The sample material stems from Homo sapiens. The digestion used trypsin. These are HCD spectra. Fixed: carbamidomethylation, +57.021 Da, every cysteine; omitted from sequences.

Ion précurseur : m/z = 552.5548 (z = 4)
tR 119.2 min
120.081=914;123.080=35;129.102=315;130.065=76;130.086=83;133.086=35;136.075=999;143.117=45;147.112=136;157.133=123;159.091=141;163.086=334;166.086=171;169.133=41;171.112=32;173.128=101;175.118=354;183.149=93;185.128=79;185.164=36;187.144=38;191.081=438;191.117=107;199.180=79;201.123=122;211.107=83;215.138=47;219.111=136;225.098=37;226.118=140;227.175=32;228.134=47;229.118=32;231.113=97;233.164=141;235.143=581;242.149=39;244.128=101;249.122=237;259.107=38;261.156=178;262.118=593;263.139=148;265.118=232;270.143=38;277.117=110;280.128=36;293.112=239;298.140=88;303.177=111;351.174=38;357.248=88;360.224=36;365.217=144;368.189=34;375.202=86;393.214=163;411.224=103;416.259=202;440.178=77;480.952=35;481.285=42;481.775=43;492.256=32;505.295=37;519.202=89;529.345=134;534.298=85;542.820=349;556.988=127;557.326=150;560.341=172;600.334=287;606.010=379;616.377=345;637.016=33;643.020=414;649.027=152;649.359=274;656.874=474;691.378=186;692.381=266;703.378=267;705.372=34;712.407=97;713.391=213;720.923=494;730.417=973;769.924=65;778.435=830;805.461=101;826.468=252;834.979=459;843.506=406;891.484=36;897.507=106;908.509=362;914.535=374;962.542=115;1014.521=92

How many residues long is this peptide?
Its length is 18 residues.

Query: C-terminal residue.
R (arginine).

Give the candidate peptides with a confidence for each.
VYEFLDKLDVVRSFLHAR [99%]

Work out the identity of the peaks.
Y immonium 136.075 | F immonium 120.081 | y13(2+) 778.435 | a2 235.143 | y12(2+) 720.923 | y11(2+) 656.874 | y14(2+) 834.979 | y15(3+) 606.010 | y15(2+) 908.509 | y1 175.118 | y9(2+) 542.820 | y10(2+) 600.334 | y16(3+) M+1 649.359 | y17(3+) 703.378 | y14-NH3(2+) 826.468 | internal YE 293.112 | internal EF-CO 249.122 | internal YE-CO 265.118 | internal FL 261.156 | y16(3+) 649.027 | y14(3+) M+1 557.326 | b2 263.139 | internal FL-CO 233.164 | y14(3+) 556.988 | internal LD-CO 201.123 | internal EF 277.117 | internal DK 244.128 | y12-NH3(2+) 712.407 | internal YEF 440.178 | y13-NH3(2+) 769.924 | y12(3+) M+1 481.285 | internal EF-H2O 259.107 | y12(3+) 480.952 | internal LD 229.118

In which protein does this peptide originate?
26S proteasome non-ATPase regulatory subunit 3 (PSMD3, O43242), residues 217 to 234.

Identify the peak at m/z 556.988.
m/z 556.988 is y14(3+): the last 14 residues (LDKLDVVRSFLHAR), charge 3+.